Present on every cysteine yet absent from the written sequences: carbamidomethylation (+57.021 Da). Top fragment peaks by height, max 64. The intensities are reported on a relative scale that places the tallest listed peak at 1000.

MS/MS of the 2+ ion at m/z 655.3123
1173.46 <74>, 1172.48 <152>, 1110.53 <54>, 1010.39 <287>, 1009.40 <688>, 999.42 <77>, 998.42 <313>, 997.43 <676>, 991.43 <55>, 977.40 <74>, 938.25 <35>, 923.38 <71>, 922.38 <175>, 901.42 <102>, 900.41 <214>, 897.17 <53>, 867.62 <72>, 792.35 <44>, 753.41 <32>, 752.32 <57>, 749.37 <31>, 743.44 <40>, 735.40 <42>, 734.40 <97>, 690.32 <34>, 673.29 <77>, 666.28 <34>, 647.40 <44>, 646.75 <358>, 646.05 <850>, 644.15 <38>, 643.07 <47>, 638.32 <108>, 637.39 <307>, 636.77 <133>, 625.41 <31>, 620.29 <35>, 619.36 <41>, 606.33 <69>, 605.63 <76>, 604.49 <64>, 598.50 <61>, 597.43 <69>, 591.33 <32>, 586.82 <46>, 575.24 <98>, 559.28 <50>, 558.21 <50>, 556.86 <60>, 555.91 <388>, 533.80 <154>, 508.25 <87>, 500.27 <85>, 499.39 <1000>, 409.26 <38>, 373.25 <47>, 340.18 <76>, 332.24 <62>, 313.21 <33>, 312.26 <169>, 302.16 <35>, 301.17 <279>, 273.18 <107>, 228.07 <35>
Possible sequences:
1) HYSGLDEAVYR (98%)
Chemical formula: C58H84N16O19
Matched intensity: 41%
Backbone bonds with an ion: 6 of 10
Observed mass: 1308.610 Da
Matched peaks: 646.05 (p-H2O++), 1009.40 (y9), 637.39 (y5), 1010.39 (y9 isotope), 301.17 (b2), 922.38 (y8), 1172.48 (y10), 638.32 (y5 isotope), 273.18 (a2), 734.40 (y6-H2O), 508.25 (y4), 673.29 (b6), 1173.46 (y10 isotope), 923.38 (y8 isotope), 752.32 (y6), 991.43 (y9-H2O), 558.21 (b5), 586.82 (y10++), 619.36 (y5-H2O), 753.41 (y6 isotope)

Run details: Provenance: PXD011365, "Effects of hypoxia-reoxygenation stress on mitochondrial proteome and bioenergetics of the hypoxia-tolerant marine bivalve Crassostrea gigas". Source species: Magallana gigas. Conditions of this sample: material: gill mitochondria; extract: phosphoprotein-enriched mitochondrial proteins. For digestion, trypsin was used. Fragmentation type: CID. Fragment masses are of low resolution, good to about 0.5 m/z.